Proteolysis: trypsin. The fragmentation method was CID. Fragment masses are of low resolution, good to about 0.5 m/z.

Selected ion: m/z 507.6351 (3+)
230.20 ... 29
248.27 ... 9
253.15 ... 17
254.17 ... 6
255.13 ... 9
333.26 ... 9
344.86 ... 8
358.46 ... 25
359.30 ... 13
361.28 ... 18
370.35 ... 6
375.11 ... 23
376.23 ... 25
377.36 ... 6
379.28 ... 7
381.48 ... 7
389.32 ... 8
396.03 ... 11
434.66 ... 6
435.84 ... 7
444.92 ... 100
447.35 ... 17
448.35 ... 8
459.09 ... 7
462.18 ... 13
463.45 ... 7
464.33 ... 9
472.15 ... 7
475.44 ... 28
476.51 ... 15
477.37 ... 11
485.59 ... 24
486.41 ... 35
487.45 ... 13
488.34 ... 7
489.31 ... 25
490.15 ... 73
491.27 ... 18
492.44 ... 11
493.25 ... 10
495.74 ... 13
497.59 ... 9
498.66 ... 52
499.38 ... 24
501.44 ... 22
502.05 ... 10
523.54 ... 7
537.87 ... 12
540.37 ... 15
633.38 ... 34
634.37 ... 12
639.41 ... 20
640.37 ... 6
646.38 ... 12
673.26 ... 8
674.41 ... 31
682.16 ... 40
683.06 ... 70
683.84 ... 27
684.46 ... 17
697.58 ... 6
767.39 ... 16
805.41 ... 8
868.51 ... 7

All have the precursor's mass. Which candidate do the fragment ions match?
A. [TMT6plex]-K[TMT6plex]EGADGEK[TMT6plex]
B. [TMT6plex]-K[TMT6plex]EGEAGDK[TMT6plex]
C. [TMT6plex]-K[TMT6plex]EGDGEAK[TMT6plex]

[TMT6plex]-K[TMT6plex]EGDGEAK[TMT6plex], option C.

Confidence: 0.95
Interpreted peaks: 376.23 -> y(1), 377.36 -> y(1) M+1, 435.84 -> b(4)-H2O^2, 444.92 -> b(4)^2, 447.35 -> y(2), 537.87 -> b(6)^2, 633.38 -> y(4), 634.37 -> y(4) M+1, 805.41 -> y(6)